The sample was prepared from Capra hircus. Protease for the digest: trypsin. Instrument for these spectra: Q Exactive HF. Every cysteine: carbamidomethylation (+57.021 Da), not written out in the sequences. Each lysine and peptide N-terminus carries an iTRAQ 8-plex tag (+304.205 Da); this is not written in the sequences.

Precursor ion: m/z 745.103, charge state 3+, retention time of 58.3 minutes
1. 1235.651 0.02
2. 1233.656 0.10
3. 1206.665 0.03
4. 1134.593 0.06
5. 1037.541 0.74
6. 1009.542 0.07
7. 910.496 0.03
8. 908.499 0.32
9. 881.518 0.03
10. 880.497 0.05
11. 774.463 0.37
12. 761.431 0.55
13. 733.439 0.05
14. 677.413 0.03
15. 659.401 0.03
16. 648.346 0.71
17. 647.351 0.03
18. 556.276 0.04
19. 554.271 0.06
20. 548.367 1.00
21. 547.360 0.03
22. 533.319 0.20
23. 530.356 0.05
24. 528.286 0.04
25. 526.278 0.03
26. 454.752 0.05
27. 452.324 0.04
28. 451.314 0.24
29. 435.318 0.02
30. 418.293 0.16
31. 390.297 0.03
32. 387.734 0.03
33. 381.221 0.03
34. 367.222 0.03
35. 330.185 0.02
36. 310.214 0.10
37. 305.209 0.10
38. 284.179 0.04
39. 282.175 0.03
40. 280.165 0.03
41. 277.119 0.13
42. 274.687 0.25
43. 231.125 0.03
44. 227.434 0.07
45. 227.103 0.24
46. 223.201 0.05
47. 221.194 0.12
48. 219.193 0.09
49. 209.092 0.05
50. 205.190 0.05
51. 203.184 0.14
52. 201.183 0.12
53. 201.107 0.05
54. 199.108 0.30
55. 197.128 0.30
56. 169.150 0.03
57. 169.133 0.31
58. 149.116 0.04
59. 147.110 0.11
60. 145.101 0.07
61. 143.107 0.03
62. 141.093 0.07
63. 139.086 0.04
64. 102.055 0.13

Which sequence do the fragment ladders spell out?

Precursor m/z = 745.103, charge = 3+, neutral mass = 2232.287 Da.

y series | from C-terminus | start H2O + H+ (19.018):
y1 451.314: +432.296 = K(+304.21)
y2 548.367: +97.053 = P
y3 677.413: +129.046 = E
y4 774.463: +97.050 = P
Spacing between the final y ion and MH+: 1458.83 = a gap, not read here

For the b series, read from the N-terminus and start from a proton (1.007):
b1 418.293: +417.286 = L/I with the terminal +304.21
b2 533.319: +115.026 = D
b3 648.346: +115.027 = D
b4 761.431: +113.085 = L/I
b5 908.499: +147.068 = F
b6 1037.541: +129.042 = E
b7 1134.593: +97.052 = P
b8 1233.656: +99.063 = V

The complement of y 774.463 lies 226.18 from b 1233.656: a mass that would fit L/I + L/I

What the steps support is LDDLFEPV[226.18]PEPK; they leave the rest open. Each L may be isoleucine.

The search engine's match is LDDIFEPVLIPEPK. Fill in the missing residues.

The gap of 226.18 is LI, calculated 226.168.
The whole peptide comes to 2232.287 Da, against 2232.287 measured.

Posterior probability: 0.99
Identified fragments: 102.06 = immonium E, 169.13 = int. PV-CO, 197.13 = int. PV, 199.11 = int. EP-CO, 209.09 = int. EP-H2O, 227.10 = int. EP, 274.69 = y2++, 305.21 = whole tag, 387.73 = y4++, 390.30 = a1, 418.29 = b1, 451.31 = y1, 530.36 = y2-H2O, 533.32 = b2, 548.37 = y2, 648.35 = b3, 659.40 = y3-H2O, 677.41 = y3, 733.44 = a4, 761.43 = b4, 774.46 = y4, 880.50 = a5, 908.50 = b5, 1009.54 = a6, 1037.54 = b6, 1134.59 = b7, 1233.66 = b8